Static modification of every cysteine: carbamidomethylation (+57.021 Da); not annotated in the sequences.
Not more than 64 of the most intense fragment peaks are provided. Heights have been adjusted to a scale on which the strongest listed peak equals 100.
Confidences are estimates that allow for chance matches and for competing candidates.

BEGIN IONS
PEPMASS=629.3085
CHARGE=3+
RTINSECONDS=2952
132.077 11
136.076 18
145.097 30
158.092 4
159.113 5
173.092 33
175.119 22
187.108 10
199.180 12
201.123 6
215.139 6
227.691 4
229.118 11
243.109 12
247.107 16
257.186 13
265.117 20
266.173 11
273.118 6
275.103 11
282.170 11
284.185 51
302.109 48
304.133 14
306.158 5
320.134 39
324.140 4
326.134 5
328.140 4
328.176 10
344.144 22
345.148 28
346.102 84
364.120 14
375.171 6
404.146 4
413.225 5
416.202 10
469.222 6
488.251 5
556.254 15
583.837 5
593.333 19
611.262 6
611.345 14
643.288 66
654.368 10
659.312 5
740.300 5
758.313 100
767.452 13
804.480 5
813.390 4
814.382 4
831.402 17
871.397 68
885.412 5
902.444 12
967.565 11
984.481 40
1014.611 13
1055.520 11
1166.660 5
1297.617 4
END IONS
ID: TAMALTGNAALLDSSYMR
Conf.: 0.99
Also possible: nothing close
Molecular formula: C79H132N22O27S2
Calculated monoisotopic mass: 1884.9074 Da
Mass error: -2.0 ppm
Share of listed intensity explained: 49%
Bonds covered: 14 of 17
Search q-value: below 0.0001
Source protein: Patatin-like phospholipase family protein (MXAN_4295, Q1D4F3)
Measured neutral mass: 1884.904 Da
Residues whose order the peaks leave open: T1-A2, G7-A9
Ions assigned: imm(Y) (136.076), a2 (145.097), y1-NH3 (158.092), b2 (173.092), y1 (175.119), int LD-CO (201.123), int LT (215.139), int LD (229.118), int GNA (243.109), int TGN (273.118), b3 (304.133), y2 (306.158), b4 (375.171), y3 (469.222), b5 (488.251), y4 (556.254), y5 (643.288), y6-H2O (740.300), y6 (758.313), b9-H2O (813.390), b9-NH3 (814.382), b9 (831.402), y7 (871.397), b10-NH3 (885.412), b10 (902.444), y8 (984.481), y9 (1055.520), y12 (1297.617)
Apparently also in the isolation window: EYELSVAQTVLQIHTR [z=3] - y3 (413.225), y5 (654.368), y6 (767.452), y8 (967.565), y10 (1166.660)

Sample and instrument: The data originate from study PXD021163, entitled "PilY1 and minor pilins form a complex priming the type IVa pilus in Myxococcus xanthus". This one is from Myxococcus xanthus DK 1622. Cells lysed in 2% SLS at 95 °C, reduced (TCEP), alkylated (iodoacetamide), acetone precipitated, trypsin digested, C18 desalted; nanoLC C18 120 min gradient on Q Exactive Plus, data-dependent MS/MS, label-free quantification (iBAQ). The sample: strain: DK1622 derivative. Digestion protease: trypsin.